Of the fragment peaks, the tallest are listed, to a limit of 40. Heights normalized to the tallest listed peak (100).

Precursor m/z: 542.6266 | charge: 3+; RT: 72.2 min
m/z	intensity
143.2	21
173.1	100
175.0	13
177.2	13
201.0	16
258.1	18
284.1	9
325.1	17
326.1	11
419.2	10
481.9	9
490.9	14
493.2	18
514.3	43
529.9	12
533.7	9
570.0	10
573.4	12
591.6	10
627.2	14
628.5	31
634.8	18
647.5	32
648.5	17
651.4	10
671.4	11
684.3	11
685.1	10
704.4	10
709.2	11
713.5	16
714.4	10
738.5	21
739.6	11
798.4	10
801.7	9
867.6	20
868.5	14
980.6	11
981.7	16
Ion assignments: y1 +R at 175.0; y4 +PLE at 514.3; y5 +H at 651.4; y6 +S at 738.5; y7 +E at 867.6; y8 +L at 980.6; y8++ at 490.9; y11++ +AGF at 628.5; y13++ +GL at 713.5; b2 +SI at 201.0; b3 +G at 258.1; y8-H2O++ at 481.9; a2 at 173.1; y6 M+1 at 739.6
Best candidate: SIGLAGFLESHPLER, 99%
Molecular formula: C73H116N20O22
Precursor mass error: +0.4 ppm
Intensity explained: 49%
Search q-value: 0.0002
Residues whose order the peaks leave open: S1-I2, A5-F7, P12-E14

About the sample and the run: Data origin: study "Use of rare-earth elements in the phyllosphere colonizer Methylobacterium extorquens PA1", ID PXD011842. Organism: Methylorubrum extorquens PA1. Conditions of this sample: strain: PA1; material: bacterial cells. Protease used: trypsin. For these measurements the instrument was Orbitrap Fusion and fragmentation was done by HCD. Expect fragment mass errors of up to 0.5 m/z.